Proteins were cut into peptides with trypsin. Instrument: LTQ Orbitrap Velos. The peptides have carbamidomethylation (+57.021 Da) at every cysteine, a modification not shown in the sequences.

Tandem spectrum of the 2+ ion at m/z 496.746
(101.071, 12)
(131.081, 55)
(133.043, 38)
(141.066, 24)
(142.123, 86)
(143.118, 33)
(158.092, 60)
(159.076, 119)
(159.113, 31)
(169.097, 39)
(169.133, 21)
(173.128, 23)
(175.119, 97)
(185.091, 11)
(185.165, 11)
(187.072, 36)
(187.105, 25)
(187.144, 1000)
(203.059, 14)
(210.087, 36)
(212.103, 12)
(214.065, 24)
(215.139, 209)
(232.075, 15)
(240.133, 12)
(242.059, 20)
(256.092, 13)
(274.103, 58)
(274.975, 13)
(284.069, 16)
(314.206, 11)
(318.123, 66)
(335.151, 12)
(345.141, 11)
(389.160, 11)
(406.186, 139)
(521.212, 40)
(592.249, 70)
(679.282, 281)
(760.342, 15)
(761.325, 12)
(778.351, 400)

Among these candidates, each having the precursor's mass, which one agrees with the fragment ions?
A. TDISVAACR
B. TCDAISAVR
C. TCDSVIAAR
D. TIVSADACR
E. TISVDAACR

TIVSADACR (D). Matched b and y ions per candidate: 3 for A, 1 for B, 1 for C, 9 for D and 6 for E.

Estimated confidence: near certain
Fragment matches: a2+ = 187.144, y7+ = 778.351, y6+ = 679.282, b2+ = 215.139, y3+ = 406.186, internal SA = 159.076, y1+ = 175.119, y5+ = 592.249, y2-NH3+ = 318.123, y1-NH3+ = 158.092, internal SAD = 274.103, internal SA-CO = 131.081, y4+ = 521.212, Imm-C(cam) = 133.043, internal AD = 187.072, internal SA-H2O = 141.066, internal AC = 232.075, y7-H2O+ = 760.342, internal SAD-H2O = 256.092, y7-NH3+ = 761.325, y2+ = 335.151, b3+ = 314.206, internal SADA = 345.141, y3-NH3+ = 389.160